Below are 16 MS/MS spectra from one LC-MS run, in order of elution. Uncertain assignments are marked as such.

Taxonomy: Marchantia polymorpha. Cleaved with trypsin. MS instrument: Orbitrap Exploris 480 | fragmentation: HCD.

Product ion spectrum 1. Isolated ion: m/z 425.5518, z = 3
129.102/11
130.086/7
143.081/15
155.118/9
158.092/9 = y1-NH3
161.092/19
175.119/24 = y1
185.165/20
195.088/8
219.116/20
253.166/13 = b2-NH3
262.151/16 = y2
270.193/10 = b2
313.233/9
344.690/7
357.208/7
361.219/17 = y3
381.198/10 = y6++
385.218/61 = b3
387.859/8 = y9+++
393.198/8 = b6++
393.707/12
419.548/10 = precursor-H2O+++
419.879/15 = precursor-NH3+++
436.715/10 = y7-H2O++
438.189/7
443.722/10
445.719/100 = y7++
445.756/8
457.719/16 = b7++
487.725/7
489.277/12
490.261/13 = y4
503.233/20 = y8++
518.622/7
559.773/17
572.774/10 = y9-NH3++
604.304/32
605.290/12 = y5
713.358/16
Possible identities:
1. LRDERDEVSR (secure)

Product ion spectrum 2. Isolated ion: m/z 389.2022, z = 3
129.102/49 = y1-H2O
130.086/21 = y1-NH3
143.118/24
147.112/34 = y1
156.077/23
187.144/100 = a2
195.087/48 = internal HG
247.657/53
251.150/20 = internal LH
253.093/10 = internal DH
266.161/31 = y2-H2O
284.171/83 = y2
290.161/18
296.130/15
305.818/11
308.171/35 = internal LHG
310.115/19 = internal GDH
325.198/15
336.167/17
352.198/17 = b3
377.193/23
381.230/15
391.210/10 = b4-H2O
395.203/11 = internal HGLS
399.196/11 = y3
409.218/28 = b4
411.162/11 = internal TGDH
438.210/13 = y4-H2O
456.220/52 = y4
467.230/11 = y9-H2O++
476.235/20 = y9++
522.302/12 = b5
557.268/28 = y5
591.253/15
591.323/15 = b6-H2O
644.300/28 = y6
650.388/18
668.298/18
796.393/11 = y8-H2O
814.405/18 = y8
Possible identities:
1. TLHGLSTGDHK (secure)

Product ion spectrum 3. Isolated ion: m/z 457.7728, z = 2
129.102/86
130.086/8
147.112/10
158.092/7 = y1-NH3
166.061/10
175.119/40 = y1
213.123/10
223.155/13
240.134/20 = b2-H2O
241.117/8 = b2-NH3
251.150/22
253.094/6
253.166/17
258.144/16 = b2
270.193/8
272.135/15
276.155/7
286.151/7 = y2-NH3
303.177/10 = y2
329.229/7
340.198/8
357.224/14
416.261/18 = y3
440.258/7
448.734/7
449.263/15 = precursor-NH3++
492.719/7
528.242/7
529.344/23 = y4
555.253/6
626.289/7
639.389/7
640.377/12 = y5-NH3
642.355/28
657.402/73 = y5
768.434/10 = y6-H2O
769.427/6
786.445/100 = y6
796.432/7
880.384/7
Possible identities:
1. KEQILQR (secure)

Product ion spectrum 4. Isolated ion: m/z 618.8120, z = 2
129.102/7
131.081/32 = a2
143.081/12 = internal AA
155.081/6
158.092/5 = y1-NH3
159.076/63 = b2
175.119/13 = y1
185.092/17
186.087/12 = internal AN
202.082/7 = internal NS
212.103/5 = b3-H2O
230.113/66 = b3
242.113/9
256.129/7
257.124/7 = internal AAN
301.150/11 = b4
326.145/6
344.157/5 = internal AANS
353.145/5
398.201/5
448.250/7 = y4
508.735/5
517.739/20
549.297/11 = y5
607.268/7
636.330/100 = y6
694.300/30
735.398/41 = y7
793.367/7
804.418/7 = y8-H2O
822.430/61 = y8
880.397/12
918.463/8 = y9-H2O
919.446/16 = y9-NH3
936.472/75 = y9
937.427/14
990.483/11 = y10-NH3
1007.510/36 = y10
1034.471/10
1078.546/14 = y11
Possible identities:
1. SAAANSVSTTTAR (secure)

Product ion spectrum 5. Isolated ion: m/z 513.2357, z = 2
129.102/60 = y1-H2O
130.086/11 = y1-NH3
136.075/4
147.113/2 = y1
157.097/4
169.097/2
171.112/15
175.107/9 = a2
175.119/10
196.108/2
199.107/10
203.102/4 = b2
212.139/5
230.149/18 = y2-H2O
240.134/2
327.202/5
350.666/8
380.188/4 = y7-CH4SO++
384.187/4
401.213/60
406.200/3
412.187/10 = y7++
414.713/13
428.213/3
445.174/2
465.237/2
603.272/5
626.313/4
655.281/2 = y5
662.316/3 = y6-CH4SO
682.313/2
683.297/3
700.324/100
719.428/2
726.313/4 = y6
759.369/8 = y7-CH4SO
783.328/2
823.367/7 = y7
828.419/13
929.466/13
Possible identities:
1. TTPAM(ox)EMTK (favoured)
2. TTPAMEM(ox)TK (outside chance)

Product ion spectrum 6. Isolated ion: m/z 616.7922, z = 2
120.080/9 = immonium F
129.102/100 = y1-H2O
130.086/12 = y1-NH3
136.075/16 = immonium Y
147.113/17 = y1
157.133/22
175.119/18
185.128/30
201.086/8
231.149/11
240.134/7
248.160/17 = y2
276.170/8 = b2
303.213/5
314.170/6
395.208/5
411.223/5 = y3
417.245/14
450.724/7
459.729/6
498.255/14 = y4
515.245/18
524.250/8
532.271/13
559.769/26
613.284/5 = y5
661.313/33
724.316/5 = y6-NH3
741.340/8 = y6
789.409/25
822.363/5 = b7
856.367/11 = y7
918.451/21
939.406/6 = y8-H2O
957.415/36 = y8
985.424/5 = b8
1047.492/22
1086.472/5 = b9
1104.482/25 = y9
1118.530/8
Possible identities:
1. KFTDQDSYTK (secure)

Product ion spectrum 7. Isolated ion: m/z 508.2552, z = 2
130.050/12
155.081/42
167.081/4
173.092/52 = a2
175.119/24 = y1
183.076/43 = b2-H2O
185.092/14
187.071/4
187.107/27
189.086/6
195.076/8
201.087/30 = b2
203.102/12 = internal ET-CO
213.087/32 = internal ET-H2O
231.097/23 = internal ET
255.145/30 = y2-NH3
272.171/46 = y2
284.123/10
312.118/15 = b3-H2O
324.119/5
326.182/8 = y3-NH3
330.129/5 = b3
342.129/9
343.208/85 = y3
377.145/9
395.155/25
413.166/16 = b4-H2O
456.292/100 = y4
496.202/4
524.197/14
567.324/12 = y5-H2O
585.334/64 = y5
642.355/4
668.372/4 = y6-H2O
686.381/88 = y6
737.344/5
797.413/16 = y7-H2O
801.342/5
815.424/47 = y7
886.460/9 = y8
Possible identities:
1. EAETEIAPR (secure)

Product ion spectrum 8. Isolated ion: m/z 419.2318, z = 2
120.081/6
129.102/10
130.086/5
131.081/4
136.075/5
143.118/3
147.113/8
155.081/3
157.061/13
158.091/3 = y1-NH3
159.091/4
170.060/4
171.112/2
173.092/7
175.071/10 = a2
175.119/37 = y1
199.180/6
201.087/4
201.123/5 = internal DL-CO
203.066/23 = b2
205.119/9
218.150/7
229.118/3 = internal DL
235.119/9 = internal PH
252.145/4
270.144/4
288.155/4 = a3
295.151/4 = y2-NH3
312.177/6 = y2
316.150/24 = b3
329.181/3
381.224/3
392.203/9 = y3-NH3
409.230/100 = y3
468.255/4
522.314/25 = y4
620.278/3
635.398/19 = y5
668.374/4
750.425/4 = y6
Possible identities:
1. SDLLPHR (secure)

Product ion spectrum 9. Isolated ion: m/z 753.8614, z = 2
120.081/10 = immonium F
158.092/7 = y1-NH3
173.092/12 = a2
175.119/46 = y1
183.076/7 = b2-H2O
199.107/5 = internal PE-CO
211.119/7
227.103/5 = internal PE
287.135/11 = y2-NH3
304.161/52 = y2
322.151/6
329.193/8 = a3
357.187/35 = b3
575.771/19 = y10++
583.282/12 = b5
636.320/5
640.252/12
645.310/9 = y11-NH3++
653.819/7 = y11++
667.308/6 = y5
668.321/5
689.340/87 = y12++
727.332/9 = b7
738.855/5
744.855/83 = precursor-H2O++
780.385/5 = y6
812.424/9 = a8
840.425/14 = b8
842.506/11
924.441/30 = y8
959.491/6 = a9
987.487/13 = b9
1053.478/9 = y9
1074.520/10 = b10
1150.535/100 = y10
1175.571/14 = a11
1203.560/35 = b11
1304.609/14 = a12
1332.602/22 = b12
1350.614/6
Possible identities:
1. EARPEGSIFSEER (secure)

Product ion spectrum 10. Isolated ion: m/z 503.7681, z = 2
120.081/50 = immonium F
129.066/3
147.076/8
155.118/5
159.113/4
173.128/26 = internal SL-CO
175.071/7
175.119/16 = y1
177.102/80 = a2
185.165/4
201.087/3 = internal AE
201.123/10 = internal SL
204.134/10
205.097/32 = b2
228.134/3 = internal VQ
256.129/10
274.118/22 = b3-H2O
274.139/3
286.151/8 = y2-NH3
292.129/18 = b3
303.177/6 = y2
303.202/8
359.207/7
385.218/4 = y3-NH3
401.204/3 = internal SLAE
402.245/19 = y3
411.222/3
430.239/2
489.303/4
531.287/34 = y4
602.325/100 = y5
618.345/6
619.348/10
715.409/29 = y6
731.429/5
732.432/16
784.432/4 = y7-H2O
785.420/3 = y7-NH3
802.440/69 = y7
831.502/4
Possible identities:
1. GFSLAEVQR (secure)
Further peaks fit a co-eluting peptide: SSVLESVVGK, 2+, precursor 502.78. Ions: 175.071 b2, 204.134 y2, 274.139 b3, 303.202 y3, 489.303 y5, 618.345 y6, 731.429 y7

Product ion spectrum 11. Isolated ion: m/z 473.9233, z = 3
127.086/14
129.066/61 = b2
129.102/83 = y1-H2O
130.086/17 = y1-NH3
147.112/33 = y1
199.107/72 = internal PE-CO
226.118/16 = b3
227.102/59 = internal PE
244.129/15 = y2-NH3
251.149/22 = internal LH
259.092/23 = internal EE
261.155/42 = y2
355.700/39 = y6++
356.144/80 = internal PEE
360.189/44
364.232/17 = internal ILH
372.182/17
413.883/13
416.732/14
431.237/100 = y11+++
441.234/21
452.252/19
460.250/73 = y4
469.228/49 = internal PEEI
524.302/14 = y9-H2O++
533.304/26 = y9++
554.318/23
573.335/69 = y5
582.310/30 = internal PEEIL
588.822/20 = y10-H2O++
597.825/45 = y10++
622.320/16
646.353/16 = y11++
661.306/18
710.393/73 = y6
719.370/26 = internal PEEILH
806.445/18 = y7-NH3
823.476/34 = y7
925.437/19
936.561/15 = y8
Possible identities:
1. GAPEEILHLAQNK (secure)

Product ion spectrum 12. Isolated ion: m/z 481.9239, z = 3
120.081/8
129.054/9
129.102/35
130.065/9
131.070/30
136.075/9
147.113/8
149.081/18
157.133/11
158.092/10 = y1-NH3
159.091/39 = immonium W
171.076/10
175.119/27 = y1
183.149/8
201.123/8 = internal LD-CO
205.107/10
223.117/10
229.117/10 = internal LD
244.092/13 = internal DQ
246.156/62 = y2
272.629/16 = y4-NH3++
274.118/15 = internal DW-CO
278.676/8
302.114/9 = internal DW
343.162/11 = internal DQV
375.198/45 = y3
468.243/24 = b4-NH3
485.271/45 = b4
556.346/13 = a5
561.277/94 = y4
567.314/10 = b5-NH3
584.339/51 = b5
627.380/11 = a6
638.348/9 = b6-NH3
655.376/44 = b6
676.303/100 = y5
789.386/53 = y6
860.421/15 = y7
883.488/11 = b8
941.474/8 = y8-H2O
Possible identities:
1. KLDQVALDWEAR (secure)

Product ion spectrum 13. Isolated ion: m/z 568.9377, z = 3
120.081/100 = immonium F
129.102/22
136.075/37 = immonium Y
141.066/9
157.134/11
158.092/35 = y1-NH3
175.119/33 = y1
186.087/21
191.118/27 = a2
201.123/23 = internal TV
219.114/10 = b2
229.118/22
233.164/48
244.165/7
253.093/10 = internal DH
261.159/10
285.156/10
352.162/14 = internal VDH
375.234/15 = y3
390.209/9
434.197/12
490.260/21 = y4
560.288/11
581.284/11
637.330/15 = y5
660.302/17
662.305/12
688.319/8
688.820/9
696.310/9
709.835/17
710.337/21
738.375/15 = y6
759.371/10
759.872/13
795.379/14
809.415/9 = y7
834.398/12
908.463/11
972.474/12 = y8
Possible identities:
1. AFVDHYYATFDTVR (secure)

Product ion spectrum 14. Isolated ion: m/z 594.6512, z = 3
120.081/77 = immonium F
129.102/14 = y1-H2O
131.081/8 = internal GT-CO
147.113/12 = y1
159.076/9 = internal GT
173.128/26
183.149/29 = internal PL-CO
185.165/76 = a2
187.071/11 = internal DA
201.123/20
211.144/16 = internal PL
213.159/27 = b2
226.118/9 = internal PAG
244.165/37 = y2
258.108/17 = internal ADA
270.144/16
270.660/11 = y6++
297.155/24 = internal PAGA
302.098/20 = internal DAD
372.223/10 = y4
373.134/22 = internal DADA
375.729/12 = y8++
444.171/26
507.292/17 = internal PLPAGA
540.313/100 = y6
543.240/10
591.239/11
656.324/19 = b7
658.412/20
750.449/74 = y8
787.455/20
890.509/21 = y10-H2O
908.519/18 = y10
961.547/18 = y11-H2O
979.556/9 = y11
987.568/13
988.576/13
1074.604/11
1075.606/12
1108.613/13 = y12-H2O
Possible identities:
1. IVDADAAFAGTPLPAGAPK (secure)
Further peaks fit a co-eluting peptide: LSSLEGIEVLK, 2+, precursor 594.35. Ions: 201.123 b2, 658.412 y6, 787.455 y7, 987.568 y9, 1074.604 y10

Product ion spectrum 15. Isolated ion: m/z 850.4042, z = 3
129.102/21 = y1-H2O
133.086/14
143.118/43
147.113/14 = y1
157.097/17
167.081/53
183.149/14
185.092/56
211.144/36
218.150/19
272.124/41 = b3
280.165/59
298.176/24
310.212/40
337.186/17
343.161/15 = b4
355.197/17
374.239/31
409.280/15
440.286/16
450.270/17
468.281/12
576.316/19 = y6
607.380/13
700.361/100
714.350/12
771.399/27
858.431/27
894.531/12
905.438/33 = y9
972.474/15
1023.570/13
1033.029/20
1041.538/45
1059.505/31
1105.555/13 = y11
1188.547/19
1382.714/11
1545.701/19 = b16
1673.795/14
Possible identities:
1. GDVAPADGPYISTAETVDDVGAAVMK (probable)
Further peaks fit a co-eluting peptide: GLPSLPLVVKDELESNSAPNDGVAK, 3+, precursor 850.45. Ions: 218.150 y2, 355.197 b4, 374.239 y4, 468.281 b5, 700.361 y7, 771.399 y8, 858.431 y9, 972.474 y10, 1059.505 y11, 1188.547 y12, 1673.795 y16

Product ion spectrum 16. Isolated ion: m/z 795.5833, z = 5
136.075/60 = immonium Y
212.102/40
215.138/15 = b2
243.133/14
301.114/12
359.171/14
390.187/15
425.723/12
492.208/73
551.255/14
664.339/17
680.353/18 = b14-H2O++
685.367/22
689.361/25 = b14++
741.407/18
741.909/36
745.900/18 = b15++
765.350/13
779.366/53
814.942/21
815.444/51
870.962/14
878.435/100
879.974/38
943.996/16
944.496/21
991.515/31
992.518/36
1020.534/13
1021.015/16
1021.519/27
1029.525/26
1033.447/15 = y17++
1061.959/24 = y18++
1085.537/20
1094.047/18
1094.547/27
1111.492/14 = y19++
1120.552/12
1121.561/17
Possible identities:
1. ITGQGLEHAIAGTQLYVVGPEDELEDIKEEAM(ox)QDMK (outside chance)
2. ITGQGLEHAIAGTQLYVVGPEDELEDIKEEAMQDM(ox)K (outside chance)